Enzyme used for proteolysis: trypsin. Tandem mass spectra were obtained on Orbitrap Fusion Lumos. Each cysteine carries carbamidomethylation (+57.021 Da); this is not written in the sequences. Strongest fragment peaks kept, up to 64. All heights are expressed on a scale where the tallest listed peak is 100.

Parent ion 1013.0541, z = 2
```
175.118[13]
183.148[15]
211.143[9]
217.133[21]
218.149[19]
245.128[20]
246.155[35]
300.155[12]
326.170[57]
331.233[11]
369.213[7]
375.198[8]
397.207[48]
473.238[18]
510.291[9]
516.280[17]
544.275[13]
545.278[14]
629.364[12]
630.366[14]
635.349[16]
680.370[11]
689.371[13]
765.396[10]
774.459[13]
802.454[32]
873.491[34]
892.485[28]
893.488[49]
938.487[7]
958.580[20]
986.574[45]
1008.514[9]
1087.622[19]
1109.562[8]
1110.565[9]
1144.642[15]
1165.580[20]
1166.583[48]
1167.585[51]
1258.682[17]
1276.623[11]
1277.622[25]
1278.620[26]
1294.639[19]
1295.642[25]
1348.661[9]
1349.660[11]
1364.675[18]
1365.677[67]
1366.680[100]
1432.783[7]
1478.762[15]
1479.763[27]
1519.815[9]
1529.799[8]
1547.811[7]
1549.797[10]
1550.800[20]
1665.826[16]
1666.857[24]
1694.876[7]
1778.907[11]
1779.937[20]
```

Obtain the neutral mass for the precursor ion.
2024.094 Da; that is (m/z − 1.00728) times 2.

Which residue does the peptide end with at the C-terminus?
K, lysine.

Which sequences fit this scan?
RFGNTLIAITGNTTSFLAK - high

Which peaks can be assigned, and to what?
218.149 y2 | 331.233 y3 | 680.370 b13++ | 689.371 b6 | 774.459 a7 | 802.454 b7 | 873.491 b8 | 938.487 y9 | 958.580 a9 | 986.574 b9 | 1087.622 b10 | 1144.642 b11 | 1258.682 b12 | 1519.815 a15 | 1529.799 b15-H2O | 1547.811 b15 | 1694.876 b16